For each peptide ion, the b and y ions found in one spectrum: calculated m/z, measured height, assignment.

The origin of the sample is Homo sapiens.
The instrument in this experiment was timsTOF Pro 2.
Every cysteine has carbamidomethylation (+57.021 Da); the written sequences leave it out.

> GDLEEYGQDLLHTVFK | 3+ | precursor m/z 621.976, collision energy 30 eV
(393.2496) 38 y3
(415.1823) 22 b4
(494.2973) 33 y4
(544.2249) 23 b5
(579.3193) 51 y10++
(631.3562) 27 y5
(660.8510) 100 y11++
(725.3723) 75 y12++
(744.4403) 25 y6
(789.8936) 51 y13++
(846.4356) 41 y14++
(857.5244) 23 y7
(972.5513) 30 y8
(1157.6313) 4 y10

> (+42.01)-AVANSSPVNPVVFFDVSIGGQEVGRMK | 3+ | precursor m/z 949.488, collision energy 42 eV
(213.1234) 42 b2
(284.1605) 83 b3
(398.2034) 15 b4
(452.7371) 34 y8++
(485.2354) 34 b5
(572.2675) 24 b6
(581.3058) 35 y11++
(719.3868) 30 y6
(835.4219) 32 y15++
(847.4454) 23 y7
(961.4884) 29 y9
(983.0168) 42 y18++
(1040.0382) 28 y19++
(1078.5527) 28 b11
(1089.5724) 28 y20++
(1138.0988) 100 y21++
(1161.6045) 25 y11
(1177.6212) 20 b12
(1181.6149) 39 y22++
(1225.1309) 31 y23++
(1260.6729) 16 y12
(1282.1523) 16 y24++
(1285.1559) 18 b25++
(1317.6709) 35 y25++
(1375.6998) 29 y13
(1669.8367) 12 y15

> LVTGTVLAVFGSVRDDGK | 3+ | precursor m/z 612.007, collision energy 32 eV
(204.1343) 60 y2
(213.1598) 47 b2
(319.1612) 23 y3
(371.2289) 29 b4
(472.2766) 54 b5
(540.2776) 55 y10++
(575.7962) 81 y11++
(632.3383) 45 y12++
(681.8724) 47 y13++
(732.3963) 42 y14++
(755.4662) 46 b8
(760.9070) 66 y15++
(811.4308) 80 y16++
(833.4112) 36 y8
(860.9650) 37 y17++
(980.4796) 100 y9
(1079.5480) 53 y10
(1150.5851) 38 y11
(1263.6692) 32 y12

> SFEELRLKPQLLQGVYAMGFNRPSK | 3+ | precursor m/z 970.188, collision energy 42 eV
(601.3416) 55 y5
(671.3799) 19 b11++
(727.9219) 89 b12++
(748.4100) 89 y6
(791.9512) 31 b13++
(805.4315) 45 y7
(869.9962) 100 b15++
(953.5038) 48 y17++
(987.0464) 87 b17++
(1007.5091) 56 y9
(1017.5513) 76 y18++
(1052.5667) 57 b18++
(1170.5724) 67 y10
(1211.6331) 52 b21++
(1326.6624) 69 y12
(1338.2100) 83 b23++
(1454.8365) 62 b12

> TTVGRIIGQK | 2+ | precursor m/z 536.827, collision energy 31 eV
(275.1714) 40 y2
(332.1928) 87 y3
(445.2769) 69 y4
(515.2936) 88 b5
(558.3610) 39 y5
(628.3777) 63 b6
(714.4621) 65 y6
(741.4617) 98 b7
(771.4835) 94 y7
(798.4832) 71 b8
(870.5519) 100 y8
(926.5418) 86 b9
(971.5997) 33 y9

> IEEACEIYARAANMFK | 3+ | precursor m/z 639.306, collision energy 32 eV
(243.1339) 31 b2
(294.1812) 40 y2
(372.1765) 50 b3
(425.2217) 24 y3
(443.2137) 26 b4
(454.7422) 21 y8++
(536.2739) 30 y9++
(539.2646) 26 y4
(592.8159) 42 y10++
(603.2443) 28 b5
(610.3018) 33 y5
(657.3372) 57 y11++
(681.3389) 23 y6
(689.3270) 28 b12++
(732.2869) 26 b6
(737.3525) 26 y12++
(746.3484) 13 b13++
(772.8710) 100 y13++
(837.3923) 81 y14++
(837.4399) 17 y7
(845.3710) 28 b7
(901.9136) 56 y15++
(908.4771) 27 y8
(1071.5404) 13 y9
(1184.6245) 13 y10
(1235.5725) 17 b10
(1313.6671) 15 y11
(1544.7349) 12 y13

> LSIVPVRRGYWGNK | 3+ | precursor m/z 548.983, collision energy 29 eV
(201.1234) 2 b2
(314.2074) 7 b3
(318.1772) 4 y3
(413.2758) 3 b4
(461.3033) 5 b8++
(489.8140) 6 b9++
(504.2565) 3 y4
(510.3286) 2 b5
(518.7754) 3 y8++
(568.3096) 4 y9++
(571.3456) 2 b10++
(616.8360) 29 y10++
(664.3853) 13 b11++
(666.3702) 27 y11++
(667.3198) 2 y5
(692.8961) 11 b12++
(722.9122) 55 y12++
(724.3413) 2 y6
(749.9175) 17 b13++
(765.4981) 1 b7
(766.4282) 100 y13++
(880.4424) 2 y7

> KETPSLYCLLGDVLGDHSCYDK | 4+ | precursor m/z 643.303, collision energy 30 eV
(425.2031) 46 y3
(490.2313) 100 b8++
(491.1902) 54 y8++
(543.2773) 71 b5
(546.7733) 76 b9++
(547.7322) 74 y9++
(585.2337) 41 y4
(654.7799) 73 y11++
(656.3614) 81 b6
(672.2657) 67 y5
(683.2906) 59 y12++
(689.3396) 83 b12++
(739.8326) 52 y13++
(796.3747) 96 y14++
(809.3246) 39 y6
(819.4247) 32 b7
(823.9266) 59 b15++
(876.3900) 63 y15++
(924.3516) 48 y7
(979.4553) 37 b8
(981.3730) 85 y8
(1092.5394) 30 b9
(1094.4572) 54 y9
(1193.5255) 52 y10
(1365.5740) 66 y12
(1478.6581) 50 y13

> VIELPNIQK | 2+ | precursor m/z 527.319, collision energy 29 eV
(213.1598) 13 b2
(342.2024) 19 b3
(388.2554) 10 y3
(455.2864) 13 b4
(502.2984) 8 y4
(552.3392) 8 b5
(599.3511) 30 y5
(666.3821) 6 b6
(712.4352) 21 y6
(841.4778) 100 y7
(954.5618) 5 y8

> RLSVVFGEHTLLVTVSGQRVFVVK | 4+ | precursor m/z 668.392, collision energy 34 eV
(456.2929) 44 b4
(510.3035) 100 y9++
(513.2800) 83 b9++
(555.3613) 42 b5
(563.8038) 45 b10++
(591.3865) 50 y5
(610.3615) 54 y11++
(620.3458) 92 b11++
(659.8957) 29 y12++
(676.8879) 62 b12++
(702.4297) 62 b6
(716.4377) 69 y13++
(726.4221) 54 b13++
(759.4512) 52 b7
(772.9798) 75 y14++
(776.9459) 56 b14++
(823.5036) 51 y15++
(888.4938) 40 b8
(892.0331) 25 y16++
(932.5676) 36 y8
(956.5544) 49 y17++
(985.0651) 70 y18++
(1019.5997) 65 y9
(1058.5994) 76 y19++
(1118.6681) 34 y10
(1201.1837) 70 y22++
(1213.1893) 13 b22++
(1219.7157) 27 y11

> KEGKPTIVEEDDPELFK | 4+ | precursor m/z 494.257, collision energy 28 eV
(258.1448) 43 b2
(270.6606) 67 b5++
(294.1812) 39 y2
(315.1663) 38 b3
(317.1840) 12 y5++
(377.7265) 36 b7++
(407.2653) 46 y3
(427.2607) 51 b8++
(443.2613) 49 b4
(491.7820) 73 b9++
(536.3079) 46 y4
(540.3140) 40 b5
(556.3033) 55 b10++
(613.8168) 39 b11++
(633.3607) 100 y5
(641.3617) 51 b6
(667.3297) 44 y11++
(671.3303) 41 b12++
(748.3876) 38 y6
(754.4457) 31 b7
(784.3779) 19 b14++
(853.5142) 55 b8
(863.4146) 41 y7
(982.5568) 20 b9

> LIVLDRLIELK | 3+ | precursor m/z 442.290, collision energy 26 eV
(260.1969) 12 y2
(389.2395) 16 y3
(500.3135) 23 y8++
(549.8477) 100 y9++
(606.3897) 47 y10++
(710.4559) 48 b6
(886.5356) 23 y7
(999.6197) 31 y8
(1098.6881) 20 y9

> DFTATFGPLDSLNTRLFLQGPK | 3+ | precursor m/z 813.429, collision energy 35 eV
(263.1026) 91 b2
(364.1503) 33 b3
(435.1874) 32 b4
(536.2351) 54 b5
(542.3297) 14 y5
(683.3035) 23 b6
(687.3986) 23 y12++
(740.3250) 23 b7
(744.9121) 29 y13++
(849.9805) 60 y15++
(878.4912) 100 y16++
(952.0255) 82 y17++
(1002.5493) 50 y18++
(1038.0679) 50 y19++
(1088.5917) 29 y20++
(1601.9010) 21 y14

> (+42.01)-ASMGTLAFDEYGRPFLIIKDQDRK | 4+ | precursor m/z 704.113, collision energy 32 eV
(303.2139) 27 y2
(331.1668) 3 y5++
(332.1275) 28 b3
(389.1489) 27 b4
(395.2143) 28 y6++
(418.2408) 24 y3
(451.7563) 30 y7++
(490.1966) 100 b5
(508.2984) 34 y8++
(546.2994) 25 y4
(603.2807) 41 b6
(638.3746) 37 y10++
(661.3264) 56 y5
(674.3178) 23 b7
(686.9010) 32 y11++
(789.4213) 79 y6
(793.4623) 29 y13++
(821.3862) 15 b8
(843.3851) 21 b15++
(874.9940) 35 y14++
(902.5054) 38 y7
(939.5153) 26 y15++
(997.0287) 49 y16++
(1015.5895) 16 y8
(1070.5629) 95 y17++
(1106.0814) 43 y18++
(1128.6736) 11 y9
(1162.6235) 53 y19++
(1198.6014) 2 b21++
(1213.1473) 19 y20++
(1241.6581) 25 y21++